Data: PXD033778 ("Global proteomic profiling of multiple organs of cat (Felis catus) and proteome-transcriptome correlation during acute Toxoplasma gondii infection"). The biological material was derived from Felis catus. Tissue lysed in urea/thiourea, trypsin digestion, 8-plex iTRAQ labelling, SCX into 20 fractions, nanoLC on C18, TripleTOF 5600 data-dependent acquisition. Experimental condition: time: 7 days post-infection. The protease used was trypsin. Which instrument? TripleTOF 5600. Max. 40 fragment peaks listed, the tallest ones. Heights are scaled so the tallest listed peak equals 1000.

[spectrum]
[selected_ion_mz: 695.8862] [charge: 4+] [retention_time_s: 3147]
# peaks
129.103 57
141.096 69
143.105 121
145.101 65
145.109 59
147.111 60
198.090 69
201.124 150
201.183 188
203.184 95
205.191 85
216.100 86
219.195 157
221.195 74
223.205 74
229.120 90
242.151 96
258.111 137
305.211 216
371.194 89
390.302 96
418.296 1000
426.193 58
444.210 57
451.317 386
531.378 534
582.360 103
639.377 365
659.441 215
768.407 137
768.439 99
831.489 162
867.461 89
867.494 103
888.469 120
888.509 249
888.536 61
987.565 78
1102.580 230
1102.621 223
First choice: [iTRAQ8plex]-IIQGDGVDINTLQEIVEGMK[iTRAQ8plex]
Reliability: very strong
PTMs: an iTRAQ 8-plex tag on the N-terminus and an iTRAQ 8-plex tag on K20; Molecular formula: C107[13C]14H206N30[15N]2O39S; Calculated mass: 2779.5251 Da; Precursor error: -3.4 ppm; Explained intensity: 71%; Bond coverage: 12 of 19; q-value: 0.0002; Protein match: Nicotinamide phosphoribosyltransferase (NAMPT, A0ABI7XB65); Organism: Felis catus; Precursor neutral mass: 2779.516 Da
Fragment matches:
418.296 → b1
531.378 → b2
451.317 → y1
639.377 → y3
888.509 → b6
1102.621 → b8
305.211 → intact tag
659.441 → b3
831.489 → b5
201.124 → internal-DI-CO
768.407 → y4
888.469 → y13-H2O 2+
582.360 → y2
867.494 → y5
390.302 → a1
242.151 → internal-IQ
229.120 → internal-DI
371.194 → internal-LQE
216.100 → internal-NT
987.565 → b7
444.210 → internal-DINT